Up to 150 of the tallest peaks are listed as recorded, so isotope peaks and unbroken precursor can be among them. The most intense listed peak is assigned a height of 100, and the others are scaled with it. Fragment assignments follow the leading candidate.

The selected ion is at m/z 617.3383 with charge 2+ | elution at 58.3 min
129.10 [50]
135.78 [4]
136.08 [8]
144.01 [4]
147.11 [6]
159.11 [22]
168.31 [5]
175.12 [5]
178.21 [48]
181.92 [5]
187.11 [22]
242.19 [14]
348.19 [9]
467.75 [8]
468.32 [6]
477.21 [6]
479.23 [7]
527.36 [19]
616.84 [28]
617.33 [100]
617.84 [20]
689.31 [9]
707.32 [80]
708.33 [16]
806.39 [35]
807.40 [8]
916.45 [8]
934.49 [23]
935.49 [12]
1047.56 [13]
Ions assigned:
| m/z | ion |
|---|---|
| 147.11 | y1+ |
| 348.19 | y3+ |
| 479.23 | y4+ |
| 707.32 | y6+ |
| 806.39 | y7+ |
| 934.49 | y8+ |
| 467.75 | y8++ |
| 1047.56 | y9+ |
| 187.11 | b2+ |
| 527.36 | b5+ |
| 129.10 | y1-H2O+ |
| 689.31 | y6-H2O+ |
| 159.11 | a2+ |
| 242.19 | internal-IK |
| 708.33 | y6+ 13C |
| 807.40 | y7+ 13C |
| 935.49 | y8+ 13C |
Candidate: SVIKVPMMNSK
Assignment confidence: very strong, 99%
Mods: none
Calculated mass: 1232.6621 Da
Share of listed intensity explained: 58%
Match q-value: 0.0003
Precursor neutral mass: 1232.662 Da
Order taken from the database: S1-V2, P6-M7, N9-S10

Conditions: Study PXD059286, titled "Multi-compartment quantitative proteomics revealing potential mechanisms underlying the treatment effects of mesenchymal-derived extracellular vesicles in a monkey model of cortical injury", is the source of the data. The sample derives from Macaca mulatta. Recorded for this sample: material: depleted plasma; health: cortical injury of primary motor cortex; time: 14 days after injury (before second infusion). Digest: trypsin. Instrument and fragmentation method: Orbitrap Fusion Lumos, HCD.